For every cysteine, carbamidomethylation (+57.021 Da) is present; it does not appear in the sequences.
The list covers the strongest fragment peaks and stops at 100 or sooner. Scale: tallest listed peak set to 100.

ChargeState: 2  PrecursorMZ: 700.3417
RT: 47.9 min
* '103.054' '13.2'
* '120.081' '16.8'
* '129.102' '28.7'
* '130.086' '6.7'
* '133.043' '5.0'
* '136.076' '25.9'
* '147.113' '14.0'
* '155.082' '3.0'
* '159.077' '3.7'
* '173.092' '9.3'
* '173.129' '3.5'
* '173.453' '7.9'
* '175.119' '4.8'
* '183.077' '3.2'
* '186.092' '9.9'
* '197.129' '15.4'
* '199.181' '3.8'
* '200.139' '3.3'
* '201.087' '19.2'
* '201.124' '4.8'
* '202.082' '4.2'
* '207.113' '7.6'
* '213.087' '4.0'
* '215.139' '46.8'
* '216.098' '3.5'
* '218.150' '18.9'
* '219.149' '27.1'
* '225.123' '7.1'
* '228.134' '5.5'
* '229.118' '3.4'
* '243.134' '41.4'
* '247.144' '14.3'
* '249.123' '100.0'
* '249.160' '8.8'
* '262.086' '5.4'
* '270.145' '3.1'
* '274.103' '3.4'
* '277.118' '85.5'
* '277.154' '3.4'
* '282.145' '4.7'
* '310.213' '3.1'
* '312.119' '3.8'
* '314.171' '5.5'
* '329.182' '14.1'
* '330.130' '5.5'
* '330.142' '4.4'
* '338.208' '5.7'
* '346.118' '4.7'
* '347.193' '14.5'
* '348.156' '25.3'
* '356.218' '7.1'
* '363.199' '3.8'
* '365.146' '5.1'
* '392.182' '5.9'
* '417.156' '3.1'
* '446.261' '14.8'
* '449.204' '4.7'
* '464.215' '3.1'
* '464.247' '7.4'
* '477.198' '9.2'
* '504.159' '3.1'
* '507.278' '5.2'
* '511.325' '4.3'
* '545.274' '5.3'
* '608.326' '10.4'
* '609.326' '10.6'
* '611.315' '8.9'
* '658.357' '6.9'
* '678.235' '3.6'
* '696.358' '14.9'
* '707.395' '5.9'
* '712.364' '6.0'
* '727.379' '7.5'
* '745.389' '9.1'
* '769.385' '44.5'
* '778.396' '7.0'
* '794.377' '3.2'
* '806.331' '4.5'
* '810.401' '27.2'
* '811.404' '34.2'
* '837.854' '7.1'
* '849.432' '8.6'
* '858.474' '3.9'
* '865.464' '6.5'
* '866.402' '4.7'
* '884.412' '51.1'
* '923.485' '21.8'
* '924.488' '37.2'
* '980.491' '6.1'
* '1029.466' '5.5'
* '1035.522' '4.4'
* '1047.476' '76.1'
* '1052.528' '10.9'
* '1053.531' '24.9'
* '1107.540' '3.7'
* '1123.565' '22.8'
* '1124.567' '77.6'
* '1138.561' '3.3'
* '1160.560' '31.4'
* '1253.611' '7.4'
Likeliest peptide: FEAELNSYVEAK, 99%
Calculated monoisotopic mass: 1398.6667 Da
Bonds covered: 10 of 11
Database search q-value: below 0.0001
Stretches of unproven order: F1-E2
Fragment matches:
immonium F	120.081
y1-H2O	129.102
y1-NH3	130.086
immonium Y	136.076
y1	147.113
y2-H2O	200.139
y2-NH3	201.124
y2	218.150
a2	249.123
b2	277.118
internal EAE-H2O	312.119
internal AEL	314.171
y3-H2O	329.182
internal EAE	330.130
b3-H2O	330.142
y3	347.193
b3	348.156
internal NSY	365.146
internal YVE	392.182
y4	446.261
a4	449.204
internal NSYV	464.215
b4	477.198
y5	609.326
y6	696.358
y7	810.401
y8	923.485
y9	1052.528
y10	1123.565

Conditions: The study's record names Sulfurospirillum multivorans and Sulfurospirillum cavolei NBRC 109482. Recorded for this sample: material: cells; extract: crude extract, short SDS gel cleanup. The protease used was trypsin. Acquisition details: instrument Orbitrap Fusion, fragmentation HCD.